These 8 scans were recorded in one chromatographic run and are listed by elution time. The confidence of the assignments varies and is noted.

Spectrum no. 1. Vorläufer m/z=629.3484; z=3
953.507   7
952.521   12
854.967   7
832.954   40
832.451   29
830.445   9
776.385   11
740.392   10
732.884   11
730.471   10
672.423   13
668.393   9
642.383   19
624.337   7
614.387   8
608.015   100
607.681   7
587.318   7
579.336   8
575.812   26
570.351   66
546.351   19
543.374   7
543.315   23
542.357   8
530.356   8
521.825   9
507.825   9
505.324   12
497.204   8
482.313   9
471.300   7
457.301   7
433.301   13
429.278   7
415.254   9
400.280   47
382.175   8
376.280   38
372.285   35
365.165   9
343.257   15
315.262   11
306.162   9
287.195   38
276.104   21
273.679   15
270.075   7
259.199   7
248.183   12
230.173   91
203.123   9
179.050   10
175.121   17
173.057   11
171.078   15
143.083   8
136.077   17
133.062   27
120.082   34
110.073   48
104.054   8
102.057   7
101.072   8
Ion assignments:
- y1 +K(+229.16), 376.28
- y2 +E, 505.32
- y3 +Y, 668.39
- b1 +(+229.16)-I, 343.26
- b3 +LS, 543.37
- b4 +E, 672.42
- a1, 315.26
- precursor-CH4SO³⁺, 608.02
- imm. Q, 101.07
- imm. E, 102.06
- imm. M, 104.05
- imm. Y, 136.08
- intact tag, 230.17
Ranking:
* (+229.16)-ILSEM(+15.99)RDQYEK(+229.16) [0.90]
Elemental formula: C76[13C]8H138N18[15N]2O26S | Intensity explained: 29% | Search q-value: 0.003 | Residues the ladder does not order: L2-S3, M5-Q8

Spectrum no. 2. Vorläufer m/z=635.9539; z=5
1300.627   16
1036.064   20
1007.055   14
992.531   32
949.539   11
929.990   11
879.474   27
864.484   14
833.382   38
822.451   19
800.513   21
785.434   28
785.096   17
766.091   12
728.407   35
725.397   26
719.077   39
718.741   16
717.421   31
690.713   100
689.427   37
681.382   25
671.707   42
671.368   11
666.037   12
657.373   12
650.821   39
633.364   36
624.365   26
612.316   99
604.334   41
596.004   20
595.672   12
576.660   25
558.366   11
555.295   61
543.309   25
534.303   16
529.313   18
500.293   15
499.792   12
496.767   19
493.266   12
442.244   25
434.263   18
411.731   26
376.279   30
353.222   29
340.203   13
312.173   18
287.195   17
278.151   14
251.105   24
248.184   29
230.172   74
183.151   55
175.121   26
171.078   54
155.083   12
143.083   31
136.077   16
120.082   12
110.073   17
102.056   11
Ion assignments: no assignments
Ranking: no peptide assigned

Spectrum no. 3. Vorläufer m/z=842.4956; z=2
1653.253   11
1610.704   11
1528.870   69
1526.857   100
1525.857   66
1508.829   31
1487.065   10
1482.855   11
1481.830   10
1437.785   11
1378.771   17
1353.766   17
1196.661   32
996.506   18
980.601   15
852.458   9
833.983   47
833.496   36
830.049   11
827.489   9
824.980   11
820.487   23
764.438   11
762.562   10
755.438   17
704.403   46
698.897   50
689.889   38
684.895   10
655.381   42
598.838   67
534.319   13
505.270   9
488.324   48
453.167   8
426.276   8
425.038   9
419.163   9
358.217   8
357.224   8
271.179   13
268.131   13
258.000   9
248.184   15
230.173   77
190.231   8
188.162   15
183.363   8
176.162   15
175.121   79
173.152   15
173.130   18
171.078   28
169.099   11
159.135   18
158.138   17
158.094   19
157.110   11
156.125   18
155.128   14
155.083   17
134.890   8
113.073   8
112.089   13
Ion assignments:
- y1 +R, 175.12
- y4 +LSL, 488.32
- y6 +SE, 704.40
- y8 +YE, 996.51
- y9 +K(+229.16), 1353.77
- b4, 980.60
- b5²⁺ +S, 534.32
- b6 +E, 1196.66
- b6²⁺, 598.84
- b7²⁺ +L, 655.38
- b8²⁺ +S, 698.90
- b9²⁺ +L, 755.44
- y1-H2O, 157.11
- y1-NH3, 158.09
- y2-NH3, 271.18
- y3-H2O, 357.22
- y3-NH3, 358.22
- b8-H2O, 1378.77
- b8-H2O²⁺, 689.89
- precursor-H2O²⁺, 833.50
- precursor-NH3²⁺, 833.98
- imm. R-NH3, 112.09
- intact tag, 230.17
Ranking:
* (+229.16)-TK(+229.16)YESELSLR [0.99]
Elemental formula: C69[13C]8H128N16[15N]2O23 | Intensity explained: 50% | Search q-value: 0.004 | Residues the ladder does not order: Y3-E4

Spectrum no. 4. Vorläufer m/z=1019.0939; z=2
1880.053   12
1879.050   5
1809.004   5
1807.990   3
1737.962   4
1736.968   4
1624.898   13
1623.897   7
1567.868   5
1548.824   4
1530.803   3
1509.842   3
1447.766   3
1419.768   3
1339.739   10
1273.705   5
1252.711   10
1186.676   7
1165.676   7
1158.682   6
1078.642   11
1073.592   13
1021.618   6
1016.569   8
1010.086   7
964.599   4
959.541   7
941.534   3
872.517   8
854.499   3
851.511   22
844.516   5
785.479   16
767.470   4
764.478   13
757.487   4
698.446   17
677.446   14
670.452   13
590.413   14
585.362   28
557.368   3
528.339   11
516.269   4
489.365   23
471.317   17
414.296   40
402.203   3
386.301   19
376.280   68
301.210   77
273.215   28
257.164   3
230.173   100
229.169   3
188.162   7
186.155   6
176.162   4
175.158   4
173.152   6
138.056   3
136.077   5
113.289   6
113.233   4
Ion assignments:
- y1 +K(+229.16), 376.28
- y2 +I, 489.37
- y3 +T, 590.41
- y4 +S, 677.45
- y5 +S, 764.48
- y6 +S, 851.51
- y7 +L, 964.60
- y8 +G, 1021.62
- y9 +G, 1078.64
- y10 +S, 1165.68
- y11 +S, 1252.71
- y12 +S, 1339.74
- y14 +GL, 1509.84
- y16 +GG, 1623.90
- y17 +I, 1736.97
- b1 +(+229.16)-A, 301.21
- b2 +I, 414.30
- b3 +G, 471.32
- b4 +G, 528.34
- b5 +G, 585.36
- b6 +L, 698.45
- b7 +S, 785.48
- b8 +S, 872.52
- b9 +S, 959.54
- b10 +G, 1016.57
- b11 +G, 1073.59
- b12 +L, 1186.68
- b13 +S, 1273.71
- b15 +SS, 1447.77
- b16 +T, 1548.82
- b7-H2O, 767.47
- b8-H2O, 854.50
- b9-H2O, 941.53
- b16-H2O, 1530.80
- a1, 273.22
- a2, 386.30
- a5, 557.37
- a6, 670.45
- a7, 757.49
- a8, 844.52
- a12, 1158.68
- precursor-H2O²⁺, 1010.09
- intact tag, 230.17
- y16 iso1, 1624.90
- y17 iso1, 1737.96
Ranking:
* (+229.16)-AIGGGLSSSGGLSSSTIK(+229.16) [0.99]
Elemental formula: C81[13C]8H155N21[15N]2O30 | Intensity explained: 89% | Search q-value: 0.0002 | Residues the ladder does not order: none

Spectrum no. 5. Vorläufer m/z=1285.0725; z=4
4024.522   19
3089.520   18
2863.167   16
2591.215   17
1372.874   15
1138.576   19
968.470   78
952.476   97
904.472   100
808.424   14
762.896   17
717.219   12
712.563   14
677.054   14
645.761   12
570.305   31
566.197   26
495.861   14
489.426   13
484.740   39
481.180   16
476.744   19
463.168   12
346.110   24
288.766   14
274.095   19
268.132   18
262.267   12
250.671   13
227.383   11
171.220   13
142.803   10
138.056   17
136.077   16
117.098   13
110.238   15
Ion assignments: no assignments
Ranking: no reliable match

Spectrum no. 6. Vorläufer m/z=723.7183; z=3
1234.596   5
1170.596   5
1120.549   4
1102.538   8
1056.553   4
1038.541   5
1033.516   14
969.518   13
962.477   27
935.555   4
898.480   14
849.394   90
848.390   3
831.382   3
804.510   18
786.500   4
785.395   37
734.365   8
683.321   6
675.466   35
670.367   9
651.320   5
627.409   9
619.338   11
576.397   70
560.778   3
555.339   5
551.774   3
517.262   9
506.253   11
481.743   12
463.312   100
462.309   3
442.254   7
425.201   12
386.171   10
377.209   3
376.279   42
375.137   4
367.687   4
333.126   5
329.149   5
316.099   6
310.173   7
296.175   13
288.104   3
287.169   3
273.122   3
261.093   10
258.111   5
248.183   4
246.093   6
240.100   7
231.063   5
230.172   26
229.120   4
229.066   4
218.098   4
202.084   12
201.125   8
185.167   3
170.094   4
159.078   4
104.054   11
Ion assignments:
- y1 +K(+229.16), 376.28
- y2 +S, 463.31
- y3 +I, 576.40
- y4 +V, 675.47
- y5 +E, 804.51
- y6 +M, 935.56
- b1 +(+229.16)-M(+15.99), 377.21
- b2 +E, 506.25
- b3 +I, 619.34
- b4 +D, 734.37
- b5 +D, 849.39
- b6 +L, 962.48
- b7 +A, 1033.52
- b8 +S, 1120.55
- b9 +N, 1234.60
- y5-H2O, 786.50
- b2-CH4SO, 442.25
- b3-CH4SO, 555.34
- b4-CH4SO, 670.37
- b5-CH4SO, 785.40
- b5-H2O, 831.38
- b6-CH4SO, 898.48
- b7-CH4SO, 969.52
- b8-CH4SO, 1056.55
- b8-H2O, 1102.54
- b9-CH4SO, 1170.60
- int AS, 159.08
- int IS, 201.13
- int SN, 202.08
- int NM-CO, 218.10
- int ID, 229.12
- int DD, 231.06
- int NM, 246.09
- int ME, 261.09
- int ASN, 273.12
- int SNM, 333.13
- int NME, 375.14
- imm. M, 104.05
- intact tag, 230.17
Ranking:
* (+229.16)-M(+15.99)EIDDLASNMEVISK(+229.16) [0.99]
Elemental formula: C86[13C]8H159N19[15N]2O32S2 | Intensity explained: 82% | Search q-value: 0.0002 | Residues the ladder does not order: none

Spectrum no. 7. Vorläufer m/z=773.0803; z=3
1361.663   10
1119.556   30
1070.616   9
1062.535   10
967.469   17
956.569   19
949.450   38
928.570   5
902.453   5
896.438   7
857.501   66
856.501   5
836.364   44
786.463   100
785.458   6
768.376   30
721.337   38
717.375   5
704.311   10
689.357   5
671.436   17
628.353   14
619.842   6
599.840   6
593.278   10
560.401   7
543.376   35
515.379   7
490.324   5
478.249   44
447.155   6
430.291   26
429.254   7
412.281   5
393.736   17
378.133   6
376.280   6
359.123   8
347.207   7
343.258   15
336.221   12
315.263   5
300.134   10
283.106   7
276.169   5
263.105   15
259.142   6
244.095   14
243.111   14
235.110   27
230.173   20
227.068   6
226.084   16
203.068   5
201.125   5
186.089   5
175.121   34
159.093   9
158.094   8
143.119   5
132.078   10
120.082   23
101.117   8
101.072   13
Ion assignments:
- y1 +R, 175.12
- y2 +T, 276.17
- y3 +A, 347.21
- y4 +M, 478.25
- y5 +D, 593.28
- y6 +Q, 721.34
- y7 +D, 836.36
- y8 +I, 949.45
- y9 +L, 1062.54
- y10 +G, 1119.56
- y12 +NQ, 1361.66
- b1 +(+229.16)-L, 343.26
- b2 +S, 430.29
- b3 +L, 543.38
- b4 +Q, 671.44
- b5 +D, 786.46
- b6 +A, 857.50
- b7 +V, 956.57
- b8 +N, 1070.62
- y1-NH3, 158.09
- y2-NH3, 259.14
- y6-NH3, 704.31
- b2-H2O, 412.28
- a1, 315.26
- a3, 515.38
- a7, 928.57
- int QG, 186.09
- int SL, 201.13
- int NQ, 243.11
- int QD, 244.10
- int NQG, 300.13
- int DQD, 359.12
- imm. Q, 101.07
- intact tag, 230.17
Ranking:
* (+229.16)-LSLQDAVNQGLIDQDMATR [0.99]
Elemental formula: C94[13C]4H166N27[15N]O34S | Intensity explained: 70% | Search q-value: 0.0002 | Residues the ladder does not order: none

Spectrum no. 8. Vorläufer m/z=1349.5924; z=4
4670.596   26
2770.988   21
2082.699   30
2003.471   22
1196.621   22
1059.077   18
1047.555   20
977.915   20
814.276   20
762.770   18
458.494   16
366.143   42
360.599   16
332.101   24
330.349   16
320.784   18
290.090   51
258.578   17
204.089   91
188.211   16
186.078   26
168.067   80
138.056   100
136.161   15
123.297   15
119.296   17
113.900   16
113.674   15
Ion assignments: no assignments
Ranking: not identified

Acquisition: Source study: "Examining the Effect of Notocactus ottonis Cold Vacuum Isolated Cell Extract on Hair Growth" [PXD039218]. Topical application of a cactus (Notocactus ottonis) cell extract, minoxidil (positive control) or vehicle was tested for hair growth in mice. Back skin was sampled at 1, 2 and 3 weeks for TMT-based proteomics. Sample details: organism: Mus musculus; material: skin; treatment: vehicle (propylene glycol, ethanol, water); time: 1 week; fraction: 4. Proteins were digested with trypsin. Instrument = Q Exactive; fragmentation = HCD.